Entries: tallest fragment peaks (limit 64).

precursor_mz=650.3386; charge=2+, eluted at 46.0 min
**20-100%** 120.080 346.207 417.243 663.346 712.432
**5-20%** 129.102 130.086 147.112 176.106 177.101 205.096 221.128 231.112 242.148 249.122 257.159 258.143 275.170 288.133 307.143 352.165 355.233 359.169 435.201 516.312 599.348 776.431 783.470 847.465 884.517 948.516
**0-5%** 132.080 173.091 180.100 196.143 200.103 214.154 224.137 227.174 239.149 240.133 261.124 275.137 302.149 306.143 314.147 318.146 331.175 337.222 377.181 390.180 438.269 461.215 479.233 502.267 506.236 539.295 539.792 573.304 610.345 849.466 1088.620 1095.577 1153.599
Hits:
  FGFTALM(ox)VAAQK [0.99]
Elemental formula: C60H94N14O16S
Monoisotopic mass: 1298.6693 Da
Share of listed intensity explained: 81%
Protein match: Fibronectin type 3 and ankyrin repeat domains protein 1 (FANK1, Q8TC84)
Residues: 143-154
Species: Homo sapiens
Stretches of unproven order: F1-G2
Peak assignments: 120.080 Imm-F, 129.102 y1-H2O, 130.086 y1-NH3, 147.112 y1, 173.091 int(TA), 177.101 a2, 200.103 int(AQ), 205.096 b2, 221.128 int(FT-CO), 231.112 int(FT-H2O), 242.148 int(VAA), 249.122 int(FT), 257.159 y2-H2O, 258.143 y2-NH3, 261.124 int(LM(ox)), 275.170 y2, 288.133 int(GFT-H2O), 306.143 int(GFT), 318.146 int(M(ox)VA), 346.207 y3, 352.165 b3, 377.181 int(GFTA), 417.243 y4, 435.201 b4-H2O, 506.236 b5-H2O, 516.312 y5, 599.348 y6-CH4SO, 663.346 y6, 712.432 y7-CH4SO, 776.431 y7, 783.470 y8-CH4SO, 847.465 y8, 884.517 y9-CH4SO, 948.516 y9, 1095.577 y10

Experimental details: The biological source of the sample is Homo sapiens. Proteins were proteolysed with trypsin. Fragmentation by HCD.